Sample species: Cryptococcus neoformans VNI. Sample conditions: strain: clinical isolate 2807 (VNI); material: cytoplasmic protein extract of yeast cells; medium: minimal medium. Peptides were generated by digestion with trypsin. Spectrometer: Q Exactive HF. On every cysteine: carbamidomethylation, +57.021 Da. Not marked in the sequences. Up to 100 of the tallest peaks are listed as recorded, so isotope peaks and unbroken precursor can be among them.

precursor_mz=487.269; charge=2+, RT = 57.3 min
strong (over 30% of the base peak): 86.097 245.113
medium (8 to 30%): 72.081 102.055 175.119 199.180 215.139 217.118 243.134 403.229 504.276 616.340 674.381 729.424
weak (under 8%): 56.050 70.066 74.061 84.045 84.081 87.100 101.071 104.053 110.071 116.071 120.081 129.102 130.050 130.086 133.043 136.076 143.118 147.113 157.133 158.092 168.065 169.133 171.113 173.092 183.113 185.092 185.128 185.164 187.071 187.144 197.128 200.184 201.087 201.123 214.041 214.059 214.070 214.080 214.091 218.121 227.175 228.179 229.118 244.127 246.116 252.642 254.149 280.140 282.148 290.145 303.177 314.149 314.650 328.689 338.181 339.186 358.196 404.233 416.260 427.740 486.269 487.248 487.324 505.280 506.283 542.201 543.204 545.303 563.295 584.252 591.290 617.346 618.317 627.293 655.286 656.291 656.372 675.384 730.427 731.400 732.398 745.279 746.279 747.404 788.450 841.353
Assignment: TE(me)LAELGAR (fairly confident)
Monoisotopic mass: 972.5240 Da; Cleavages seen: 6 of 8; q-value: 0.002; Observed mass: 972.523 Da; Stretches of unproven order: T1-E2, G7-A8
Marked peaks: a1 (74.061), immonium E-H2O (84.045), immonium L/I (86.097), immonium L/I M+1 (87.100), immonium E (102.055), int. LG-CO (143.118), int. LA-CO (157.133), y1-NH3 (158.092), int. LG (171.113), int. AE-CO (173.092), y1 (175.119), int. LA (185.128), int. AE (201.087), int. EL-CO (215.139), a2 (217.118), a2 M+1 (218.121), int. EL (243.134), b2 (245.113), b2 M+1 (246.116), y3 (303.177), b3 (358.196), y4 (416.260), y8-H2O++ (427.740), y5 (545.303), y6 (616.340), y6 M+1 (617.346), y7 (729.424), y7 M+1 (730.427)